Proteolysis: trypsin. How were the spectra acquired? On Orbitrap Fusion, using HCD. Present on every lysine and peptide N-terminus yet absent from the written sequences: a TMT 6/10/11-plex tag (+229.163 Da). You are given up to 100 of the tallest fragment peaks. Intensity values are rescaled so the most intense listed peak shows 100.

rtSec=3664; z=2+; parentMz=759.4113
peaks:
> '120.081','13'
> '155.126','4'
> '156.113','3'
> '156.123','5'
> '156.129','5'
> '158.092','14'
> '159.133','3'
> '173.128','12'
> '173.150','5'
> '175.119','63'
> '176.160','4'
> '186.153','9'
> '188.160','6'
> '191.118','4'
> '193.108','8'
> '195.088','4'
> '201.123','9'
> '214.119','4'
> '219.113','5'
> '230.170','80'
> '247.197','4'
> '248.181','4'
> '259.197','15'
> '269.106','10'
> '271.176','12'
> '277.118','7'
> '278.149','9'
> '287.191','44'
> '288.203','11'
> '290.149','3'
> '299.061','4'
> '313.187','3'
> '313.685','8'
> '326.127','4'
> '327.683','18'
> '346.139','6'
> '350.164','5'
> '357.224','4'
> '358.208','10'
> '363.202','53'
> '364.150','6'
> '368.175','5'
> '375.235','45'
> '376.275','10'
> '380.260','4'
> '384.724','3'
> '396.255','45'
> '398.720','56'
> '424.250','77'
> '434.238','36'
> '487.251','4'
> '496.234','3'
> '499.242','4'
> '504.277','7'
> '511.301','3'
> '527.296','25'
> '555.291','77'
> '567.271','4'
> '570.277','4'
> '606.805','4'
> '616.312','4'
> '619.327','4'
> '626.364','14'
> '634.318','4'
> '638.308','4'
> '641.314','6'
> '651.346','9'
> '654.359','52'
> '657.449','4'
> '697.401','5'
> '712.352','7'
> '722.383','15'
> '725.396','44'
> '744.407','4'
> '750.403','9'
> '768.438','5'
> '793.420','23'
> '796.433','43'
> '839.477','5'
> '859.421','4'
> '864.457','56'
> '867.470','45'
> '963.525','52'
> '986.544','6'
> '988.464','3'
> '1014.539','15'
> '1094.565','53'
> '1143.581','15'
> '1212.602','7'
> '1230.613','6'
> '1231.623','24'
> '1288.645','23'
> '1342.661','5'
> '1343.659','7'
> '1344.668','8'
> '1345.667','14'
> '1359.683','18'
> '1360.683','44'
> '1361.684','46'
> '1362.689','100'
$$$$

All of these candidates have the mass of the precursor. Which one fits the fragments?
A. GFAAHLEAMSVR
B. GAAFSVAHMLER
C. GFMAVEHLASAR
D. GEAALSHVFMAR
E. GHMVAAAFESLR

E, peptide GHMVAAAFESLR. b and y ions that find a matching peak: 4 for A, 4 for B, 7 for C, 4 for D and 24 for E.

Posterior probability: 99%
Labelled peaks: imm(F) (120.081), y1-NH3 (158.092), int. SL-CO (173.128), y1 (175.119), int. AF-CO (191.118), int. SL (201.123), int. AAA (214.119), int. AF (219.113), tag ion (230.170), a1 (259.197), int. HM (269.106), y2-NH3 (271.176), int. FE (277.118), b1 (287.191), y2 (288.203), int. AAF (290.149), int. VAAA (313.187), int. FES-H2O (346.139), y3-H2O (357.224), y3-NH3 (358.208), int. FES (364.150), int. HMV (368.175), y3 (375.235), a2 (396.255), b6++ (398.720), b2 (424.250), b7++ (434.238), y4-NH3 (487.251), y4 (504.277), a3 (527.296), b3 (555.291), b10-H2O++ (606.805), y11++ (616.312), a4 (626.364), y5-NH3 (634.318), y5 (651.346), b4 (654.359), a5 (697.401), y6 (722.383), b5 (725.396), p-H2O++ (750.403), a6 (768.438), y7 (793.420), b6 (796.433), a7 (839.477), y8 (864.457), b7 (867.470), y9 (963.525), a8 (986.544), b8 (1014.539), y10 (1094.565), b9 (1143.581), b10-H2O (1212.602), b10 (1230.613), y11 (1231.623)